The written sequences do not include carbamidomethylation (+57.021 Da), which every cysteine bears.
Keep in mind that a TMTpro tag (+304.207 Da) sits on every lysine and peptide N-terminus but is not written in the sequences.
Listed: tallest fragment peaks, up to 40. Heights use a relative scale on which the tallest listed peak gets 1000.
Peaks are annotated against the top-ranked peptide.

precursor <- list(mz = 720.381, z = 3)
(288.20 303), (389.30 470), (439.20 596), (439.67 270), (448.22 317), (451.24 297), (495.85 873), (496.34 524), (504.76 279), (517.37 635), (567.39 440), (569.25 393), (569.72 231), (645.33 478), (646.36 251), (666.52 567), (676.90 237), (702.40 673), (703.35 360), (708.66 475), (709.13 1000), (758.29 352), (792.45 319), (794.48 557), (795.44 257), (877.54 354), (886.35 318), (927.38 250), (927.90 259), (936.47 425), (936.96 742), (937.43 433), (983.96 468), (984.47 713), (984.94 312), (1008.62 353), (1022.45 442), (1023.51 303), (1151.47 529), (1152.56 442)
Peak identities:
- 288.20: y2
- 389.30: y3
- 517.37: y4
- 645.33: y5
- 792.45: y6
- 1022.45: y8
- 1151.47: y9
- 567.39: b2
- 666.52: b3
- 794.48: b4
- 1008.62: b6
- 504.76: b6++
- 569.25: b7++
- 758.29: b10++
- 886.35: b12++
- 936.96: b13++
- 927.38: b13-H2O++
- 646.36: y5 iso1
- 795.44: b4 iso1
- 1023.51: y8 iso1
- 1152.56: y9 iso1
Potential peptides: {"YVVQTLEDDFQQTLR": "high, 99%"}
Mods: only the fixed ones
Formula: C90[13C]7H152N22[15N]2O31
Calculated monoisotopic mass: 2158.1231 Da
Matched intensity: 50%
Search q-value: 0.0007
Protein match: SUMO-interacting motif-containing protein 1 (SIMC1, Q8NDZ2)
Residues: 572-586
Order not shown by the fragments: Y1-V2, T5-L6, L14-R15

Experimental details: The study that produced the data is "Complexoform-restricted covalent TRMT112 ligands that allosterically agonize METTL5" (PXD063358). Species sampled: Homo sapiens. Proteins were digested with trypsin. Method used for fragmentation: CID. Low-resolution MS/MS; allow 0.5 m/z on fragment masses.